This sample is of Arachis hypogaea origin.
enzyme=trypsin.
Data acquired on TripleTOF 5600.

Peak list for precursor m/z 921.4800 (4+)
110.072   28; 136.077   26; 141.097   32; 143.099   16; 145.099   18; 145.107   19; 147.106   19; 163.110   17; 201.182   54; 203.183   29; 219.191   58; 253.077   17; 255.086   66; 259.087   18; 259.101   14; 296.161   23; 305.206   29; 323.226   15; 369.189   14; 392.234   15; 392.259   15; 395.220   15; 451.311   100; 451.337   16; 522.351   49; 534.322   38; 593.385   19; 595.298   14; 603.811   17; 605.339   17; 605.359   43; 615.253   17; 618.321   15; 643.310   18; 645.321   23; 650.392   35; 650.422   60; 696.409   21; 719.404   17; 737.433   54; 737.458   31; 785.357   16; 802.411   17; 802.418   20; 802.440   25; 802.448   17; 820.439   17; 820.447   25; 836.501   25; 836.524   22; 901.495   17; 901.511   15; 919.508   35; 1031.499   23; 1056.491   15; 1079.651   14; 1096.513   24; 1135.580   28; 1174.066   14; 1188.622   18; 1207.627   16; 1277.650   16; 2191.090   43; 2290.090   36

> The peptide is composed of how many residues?
34 amino acid residues.

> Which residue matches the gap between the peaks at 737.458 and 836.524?
The step is 99.066; valine (V) has residue mass 99.068 and matches it.

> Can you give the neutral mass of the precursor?
3681.891 Da, which is the difference m/z − 1.00728 multiplied by 4.

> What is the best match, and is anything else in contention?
{"[iTRAQ8plex]-SAAANTVTDAAEAVGHAGYEVGADASGVVSGAAK[iTRAQ8plex]": "near certain"}

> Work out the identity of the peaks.
y1 451.311, y4 650.422, y2 522.351, b4 605.359, b20 2191.090, b3 534.322, b21 2290.090, b7 919.508, y5 737.458, immonium H 110.072, b9 1135.580, immonium Y 136.077, b6 820.447, b6-H2O 802.440, b19++ 1031.499, y6 836.524, y3 593.385, b10-H2O 1188.622, b5 719.404, b11 1277.650, b7-H2O 901.511, b22++ 1174.066, y9 1079.651